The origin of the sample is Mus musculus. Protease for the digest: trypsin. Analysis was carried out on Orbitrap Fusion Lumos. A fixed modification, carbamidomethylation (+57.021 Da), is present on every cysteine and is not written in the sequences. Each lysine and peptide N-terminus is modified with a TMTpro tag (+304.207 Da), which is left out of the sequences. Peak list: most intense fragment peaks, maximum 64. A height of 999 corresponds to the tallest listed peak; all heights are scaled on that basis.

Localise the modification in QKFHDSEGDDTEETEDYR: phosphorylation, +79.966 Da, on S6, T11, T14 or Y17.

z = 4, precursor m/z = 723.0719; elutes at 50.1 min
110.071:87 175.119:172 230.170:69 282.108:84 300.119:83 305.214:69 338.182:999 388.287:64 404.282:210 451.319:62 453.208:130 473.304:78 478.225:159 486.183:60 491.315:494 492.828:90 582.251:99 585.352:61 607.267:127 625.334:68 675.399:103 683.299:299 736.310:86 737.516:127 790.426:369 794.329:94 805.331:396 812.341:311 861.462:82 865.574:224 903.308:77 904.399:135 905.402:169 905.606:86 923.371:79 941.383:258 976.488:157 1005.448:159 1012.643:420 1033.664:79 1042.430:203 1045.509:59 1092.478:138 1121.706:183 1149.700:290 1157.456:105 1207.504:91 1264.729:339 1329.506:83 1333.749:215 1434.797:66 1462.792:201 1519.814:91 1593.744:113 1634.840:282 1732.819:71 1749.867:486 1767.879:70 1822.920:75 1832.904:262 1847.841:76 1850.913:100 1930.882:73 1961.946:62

The site that agrees with y8 at 1042.430, y9 at 1157.456 and y11 at 1329.506 is S6 and not T11. Supporting ion data: y5 at 683.299, y6 at 812.341 and y7 at 941.383. Fit: S6, not T14. The site that agrees with y2 at 338.182, y5 at 683.299 and y6 at 812.341 is S6 and not Y17. The location is S6: QKFHDS[+79.9663]EGDDTEETEDYR.

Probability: 99%
Annotation:
m/z 110.07: Imm-H
m/z 175.12: y1
m/z 305.21: whole tag
m/z 338.18: y2
m/z 453.21: y3
m/z 582.25: y4
m/z 683.30: y5
m/z 794.33: y6-H2O
m/z 812.34: y6
m/z 865.57: b2
m/z 923.37: y7-H2O
m/z 941.38: y7
m/z 1012.64: b3
m/z 1042.43: y8
m/z 1121.71: a4
m/z 1149.70: b4
m/z 1157.46: y9
m/z 1264.73: b5
m/z 1329.51: y11
m/z 1333.75: b6-H3PO4
m/z 1462.79: b7-H3PO4
m/z 1519.81: b8-H3PO4
m/z 1634.84: b9-H3PO4
m/z 1732.82: b9
m/z 1749.87: b10-H3PO4
m/z 1847.84: b10
m/z 1850.91: b11-H3PO4
m/z 1930.88: b11-H2O